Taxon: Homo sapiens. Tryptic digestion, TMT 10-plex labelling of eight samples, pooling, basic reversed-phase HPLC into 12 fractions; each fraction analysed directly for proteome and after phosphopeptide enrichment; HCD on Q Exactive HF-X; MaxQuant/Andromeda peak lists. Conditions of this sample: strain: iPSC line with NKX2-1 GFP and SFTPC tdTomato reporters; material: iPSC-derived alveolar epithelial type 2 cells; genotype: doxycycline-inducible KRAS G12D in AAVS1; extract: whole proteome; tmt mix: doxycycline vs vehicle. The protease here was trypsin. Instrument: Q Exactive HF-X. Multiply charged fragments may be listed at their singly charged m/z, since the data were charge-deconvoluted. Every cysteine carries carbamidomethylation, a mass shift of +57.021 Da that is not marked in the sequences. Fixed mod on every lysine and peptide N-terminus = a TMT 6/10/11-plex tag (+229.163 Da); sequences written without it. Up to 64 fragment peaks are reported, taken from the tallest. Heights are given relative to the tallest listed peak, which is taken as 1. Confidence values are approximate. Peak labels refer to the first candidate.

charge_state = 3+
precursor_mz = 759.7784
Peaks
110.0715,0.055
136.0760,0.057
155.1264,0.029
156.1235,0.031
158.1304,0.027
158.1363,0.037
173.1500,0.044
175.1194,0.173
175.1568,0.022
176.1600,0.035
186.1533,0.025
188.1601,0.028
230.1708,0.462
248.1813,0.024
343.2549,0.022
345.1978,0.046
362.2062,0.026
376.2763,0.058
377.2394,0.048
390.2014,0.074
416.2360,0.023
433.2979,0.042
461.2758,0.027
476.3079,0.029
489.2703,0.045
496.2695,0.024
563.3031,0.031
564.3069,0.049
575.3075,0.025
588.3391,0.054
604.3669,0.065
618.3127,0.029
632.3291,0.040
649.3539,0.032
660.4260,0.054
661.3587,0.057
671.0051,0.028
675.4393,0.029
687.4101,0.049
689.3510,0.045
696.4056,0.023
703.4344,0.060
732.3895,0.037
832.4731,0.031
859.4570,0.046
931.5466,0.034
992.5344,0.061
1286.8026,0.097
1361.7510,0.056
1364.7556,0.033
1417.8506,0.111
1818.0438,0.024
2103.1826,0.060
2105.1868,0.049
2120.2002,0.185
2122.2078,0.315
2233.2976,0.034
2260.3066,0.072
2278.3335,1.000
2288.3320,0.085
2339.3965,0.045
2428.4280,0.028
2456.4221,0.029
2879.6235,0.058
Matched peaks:
ion	m/z
y1+	175.1194
tag ion	230.1708
a1+	362.2062
b1+	390.2014
b4++	496.2695
y6+	687.4101
y9+	1286.8026
b9+	1818.0438
Ranking:
- CKEDEKLINATLR	fairly confident, 90%
Precursor mass error: +0.1 ppm; Share of listed intensity explained: 20%; Bond coverage: 5 of 12; Source protein: Myotubularin-related protein 9 (MTMR9, Q96QG7); Position in protein: 214-226; Order not shown by the fragments: K2-D4, E5-L7, I8-N9, A10-L12